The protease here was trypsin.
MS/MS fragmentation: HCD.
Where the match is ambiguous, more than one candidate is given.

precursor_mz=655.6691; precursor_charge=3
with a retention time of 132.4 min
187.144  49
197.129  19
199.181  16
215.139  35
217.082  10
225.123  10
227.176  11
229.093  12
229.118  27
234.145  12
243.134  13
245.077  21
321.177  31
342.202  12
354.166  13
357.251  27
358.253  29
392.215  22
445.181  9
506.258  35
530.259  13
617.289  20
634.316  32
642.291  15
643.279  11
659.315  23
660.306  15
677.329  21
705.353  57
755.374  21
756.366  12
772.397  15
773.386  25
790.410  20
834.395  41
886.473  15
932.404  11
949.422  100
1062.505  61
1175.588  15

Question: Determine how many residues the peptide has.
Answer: Number of residues: 18.

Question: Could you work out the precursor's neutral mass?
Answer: Mass (neutral) 1963.985 Da, computed as (m/z − 1.00728) × 3.

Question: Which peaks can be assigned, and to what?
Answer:
y2 +SK 234.145
y3 +S 321.177
y4 +A 392.215
y5 +N 506.258
y6 +Q 634.316
y7 +A 705.353
y8 +E 834.395
y9 +D 949.422
y10 +L 1062.505
y11 +I 1175.588
b2 +TL 215.139
b5 +NNS 530.259
b6 +F 677.329
b7 +I 790.410
y6-NH3 617.289
y9-NH3 932.404
b2-H2O 197.129
b6-H2O 659.315
b6-NH3 660.306
b7-H2O 772.397
b7-NH3 773.386
b8-NH3 886.473
a2 187.144
int. II-CO 199.181
int. DE-CO 217.082
int. II 227.176
int. NN 229.093
int. LD 229.118
int. DE 245.077
int. ILD 342.202

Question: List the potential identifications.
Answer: TLNNSFIILDEAQNASSK, probability 99%

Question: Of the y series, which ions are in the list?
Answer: y2, y3, y4, y5, y6, y7, y8, y9, y10 and y11.

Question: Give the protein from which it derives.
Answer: PhoH-like protein (CT1259, Q8KCZ8), residues 225 to 242.

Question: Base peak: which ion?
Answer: m/z 949.422: y9, the last 9 residues (DEAQNASSK), charge 1+.